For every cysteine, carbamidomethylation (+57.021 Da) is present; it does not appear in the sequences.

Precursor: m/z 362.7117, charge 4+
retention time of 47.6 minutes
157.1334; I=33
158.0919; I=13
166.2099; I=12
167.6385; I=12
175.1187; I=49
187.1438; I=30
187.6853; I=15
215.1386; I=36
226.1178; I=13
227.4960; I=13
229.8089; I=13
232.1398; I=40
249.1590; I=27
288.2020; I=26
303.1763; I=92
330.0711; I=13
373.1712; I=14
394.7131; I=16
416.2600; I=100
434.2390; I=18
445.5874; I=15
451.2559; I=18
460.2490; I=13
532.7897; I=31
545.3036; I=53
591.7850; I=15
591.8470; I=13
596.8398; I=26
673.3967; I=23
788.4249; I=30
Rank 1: LAAKYLDKELAGR (near certain)
Modifications: none
Elemental formula: C65H110N18O19
Monoisotopic mass: 1446.8195 Da
Cleavages seen: 11 of 12
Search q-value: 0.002
Protein: Golgi-associated PDZ and coiled-coil motif-containing protein (GOPC, Q9HD26)
Protein positions: 205-217
Precursor neutral mass: 1446.818 Da
Fragment annotation: a2 at 157.1334, y1-NH3 at 158.0919, y1 at 175.1187, y2 at 232.1398, y3 at 303.1763, internal DKE at 373.1712, y7++ at 394.7131, y4 at 416.2600, internal AAKY at 434.2390, y12+++ at 445.5874, y8++ at 451.2559, y9++ at 532.7897, y5 at 545.3036, y10++ at 596.8398, y6 at 673.3967, y7 at 788.4249

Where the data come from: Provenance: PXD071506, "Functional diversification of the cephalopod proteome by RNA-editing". Organisms in this study: Homo sapiens and Doryteuthis pealeii. The digesting enzyme was trypsin. Precursors were fragmented using HCD; instrument: Orbitrap Exploris 480.